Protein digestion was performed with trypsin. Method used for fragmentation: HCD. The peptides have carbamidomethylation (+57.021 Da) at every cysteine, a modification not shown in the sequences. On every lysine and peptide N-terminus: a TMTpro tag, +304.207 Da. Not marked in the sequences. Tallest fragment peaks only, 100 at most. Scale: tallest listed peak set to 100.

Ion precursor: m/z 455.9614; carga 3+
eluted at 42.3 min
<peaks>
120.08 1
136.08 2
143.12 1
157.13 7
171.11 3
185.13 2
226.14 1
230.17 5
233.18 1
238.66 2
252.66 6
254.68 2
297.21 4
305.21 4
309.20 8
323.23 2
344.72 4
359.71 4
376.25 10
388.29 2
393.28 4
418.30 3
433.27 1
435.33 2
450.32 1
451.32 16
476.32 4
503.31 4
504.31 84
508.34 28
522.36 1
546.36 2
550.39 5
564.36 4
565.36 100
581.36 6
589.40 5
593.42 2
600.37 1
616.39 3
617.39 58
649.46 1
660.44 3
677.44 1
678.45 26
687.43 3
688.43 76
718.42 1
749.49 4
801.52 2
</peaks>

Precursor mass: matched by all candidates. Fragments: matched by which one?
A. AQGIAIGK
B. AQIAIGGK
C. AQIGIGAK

B.

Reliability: very strong
Assignments: IG-CO internal (143.12), IA-CO internal (157.13), IG internal (171.11), IA internal (185.13), y2^2+ (254.68), tag ion (305.21), b1 (376.25), y1 (451.32), a2 (476.32), b2 (504.31), y2 (508.34), y3 (565.36), a3 (589.40), b3-NH3 (600.37), b3 (617.39), y4-H2O (660.44), y4 (678.45), b4 (688.43), y5 (749.49), b5 (801.52)